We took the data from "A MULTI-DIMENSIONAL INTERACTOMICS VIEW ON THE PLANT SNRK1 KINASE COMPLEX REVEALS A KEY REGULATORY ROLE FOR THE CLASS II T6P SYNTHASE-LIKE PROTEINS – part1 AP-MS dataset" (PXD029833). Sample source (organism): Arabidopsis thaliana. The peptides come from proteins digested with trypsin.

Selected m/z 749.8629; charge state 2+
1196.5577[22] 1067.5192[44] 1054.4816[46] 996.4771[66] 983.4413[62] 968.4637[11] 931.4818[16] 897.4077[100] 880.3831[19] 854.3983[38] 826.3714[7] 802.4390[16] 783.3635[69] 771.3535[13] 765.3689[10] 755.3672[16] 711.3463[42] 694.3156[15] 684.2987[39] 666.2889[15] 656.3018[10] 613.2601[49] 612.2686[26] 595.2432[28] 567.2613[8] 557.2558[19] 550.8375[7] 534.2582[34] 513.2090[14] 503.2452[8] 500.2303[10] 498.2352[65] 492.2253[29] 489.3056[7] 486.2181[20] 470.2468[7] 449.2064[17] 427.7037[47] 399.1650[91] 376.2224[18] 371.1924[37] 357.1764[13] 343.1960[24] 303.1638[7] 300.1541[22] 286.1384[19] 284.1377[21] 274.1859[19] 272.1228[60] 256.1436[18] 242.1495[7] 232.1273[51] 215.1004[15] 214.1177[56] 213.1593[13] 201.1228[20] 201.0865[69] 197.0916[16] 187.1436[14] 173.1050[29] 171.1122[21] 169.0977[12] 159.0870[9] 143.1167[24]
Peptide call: VNPWDVDAVAEAVN, very high, 99%
Modified residues: none
Molecular formula: C66H99N17O23
Share of listed intensity explained: 55%
Cleavages seen: 9 of 13
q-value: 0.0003
Specificity: one end was not made by the enzyme
Residues whose order the peaks leave open: V1-N2, P3-D5, V13-N14
Peak identities: 197.0916 (b2-NH3), 214.1177 (b2), 215.1004 (y2-NH3), 232.1273 (y2), 242.1495 (internal AVA), 272.1228 (internal AEA), 286.1384 (y3-NH3), 300.1541 (internal VAE), 303.1638 (y3), 357.1764 (internal DAVA), 371.1924 (internal AVAE), 399.1650 (internal PWD), 486.2181 (y5-NH3), 498.2352 (internal PWDV), 503.2452 (y5), 513.2090 (internal NPWD), 595.2432 (b5-NH3), 612.2686 (b5), 613.2601 (internal PWDVD), 684.2987 (internal PWDVDA), 694.3156 (b6-NH3), 711.3463 (b6), 771.3535 (y8-NH3), 826.3714 (b7), 880.3831 (b8-NH3), 897.4077 (b8), 996.4771 (b9), 1067.5192 (b10), 1196.5577 (b11)